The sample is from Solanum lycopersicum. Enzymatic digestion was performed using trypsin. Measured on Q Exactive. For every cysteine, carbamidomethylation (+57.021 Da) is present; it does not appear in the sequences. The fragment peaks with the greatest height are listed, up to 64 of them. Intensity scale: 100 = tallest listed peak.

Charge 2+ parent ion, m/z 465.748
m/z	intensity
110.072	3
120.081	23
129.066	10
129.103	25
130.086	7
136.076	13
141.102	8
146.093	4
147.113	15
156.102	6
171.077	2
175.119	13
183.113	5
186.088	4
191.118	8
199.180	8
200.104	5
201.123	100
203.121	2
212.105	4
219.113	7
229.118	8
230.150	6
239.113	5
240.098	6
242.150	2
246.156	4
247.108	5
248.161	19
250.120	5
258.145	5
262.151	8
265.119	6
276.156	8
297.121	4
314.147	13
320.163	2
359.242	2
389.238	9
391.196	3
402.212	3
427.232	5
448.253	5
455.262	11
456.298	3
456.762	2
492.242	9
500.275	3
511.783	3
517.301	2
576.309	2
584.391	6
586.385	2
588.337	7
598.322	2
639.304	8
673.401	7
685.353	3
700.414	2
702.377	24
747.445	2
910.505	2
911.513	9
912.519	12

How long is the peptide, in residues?
Its length is 8 residues.

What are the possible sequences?
DINAQLEK
Match confidence: near certain
Other contenders: n/a

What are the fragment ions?
129.103 y1-H2O
130.086 y1-NH3
147.113 y1
201.123 a2
229.118 b2
258.145 y2-H2O
276.156 y2
314.147 internal NAQ
389.238 y3
427.232 internal INAQ
500.275 y4-NH3
517.301 y4
588.337 y5
685.353 y6-NH3
702.377 y6

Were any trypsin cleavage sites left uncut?
No missed sites.

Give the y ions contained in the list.
y1, y2, y3, y4, y5 and y6.

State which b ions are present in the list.
b2.